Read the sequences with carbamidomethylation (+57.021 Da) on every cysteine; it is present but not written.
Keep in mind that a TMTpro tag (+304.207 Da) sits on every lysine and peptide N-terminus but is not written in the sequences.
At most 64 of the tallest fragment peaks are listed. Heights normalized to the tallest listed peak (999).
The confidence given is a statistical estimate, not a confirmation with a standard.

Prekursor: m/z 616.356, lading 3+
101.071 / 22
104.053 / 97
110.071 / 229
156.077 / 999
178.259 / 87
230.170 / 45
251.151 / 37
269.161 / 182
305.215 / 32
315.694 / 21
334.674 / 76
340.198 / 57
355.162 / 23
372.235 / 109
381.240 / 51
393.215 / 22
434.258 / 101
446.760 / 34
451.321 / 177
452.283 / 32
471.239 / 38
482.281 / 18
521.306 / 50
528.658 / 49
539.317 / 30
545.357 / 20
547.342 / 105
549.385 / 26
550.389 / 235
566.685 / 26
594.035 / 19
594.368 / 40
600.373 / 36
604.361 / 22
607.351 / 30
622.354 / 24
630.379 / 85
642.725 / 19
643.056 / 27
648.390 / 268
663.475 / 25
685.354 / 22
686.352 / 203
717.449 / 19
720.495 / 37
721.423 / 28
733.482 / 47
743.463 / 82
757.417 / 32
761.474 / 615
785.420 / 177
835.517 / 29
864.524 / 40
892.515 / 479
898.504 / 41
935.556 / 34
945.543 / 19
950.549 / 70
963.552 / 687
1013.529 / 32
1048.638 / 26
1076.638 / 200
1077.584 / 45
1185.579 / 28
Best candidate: FSM[Oxidation]VIDNGIVK 90%
Elemental formula: C71[13C]14H141N15[15N]4O23S | Theoretical neutral mass: 1846.0520 Da | Intensity explained: 18% | Bonds covered: 10 of 10 | Protein match: Peroxiredoxin-5, mitochondrial (Prdx5, P99029) | Residues: 177-187 | Taxon: Mus musculus | Precursor neutral mass: 1846.046 Da
Ion assignments: 104.05 imm. M, 305.22 whole tag, 451.32 y1, 452.28 b1, 521.31 b2-H2O, 539.32 b2, 550.39 y2, 622.35 b3-CH4SO, 663.48 y3, 686.35 b3, 720.50 y4, 721.42 b4-CH4SO, 785.42 b4, 898.50 b5, 1013.53 b6

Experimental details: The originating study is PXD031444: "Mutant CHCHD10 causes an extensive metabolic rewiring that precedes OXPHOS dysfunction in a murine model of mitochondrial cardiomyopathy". The specimen is from Mus musculus. Conditions of this sample: material: heart. Cleavage enzyme: trypsin. The mass spectrometer used was Orbitrap Fusion Lumos, with HCD as the fragmentation method.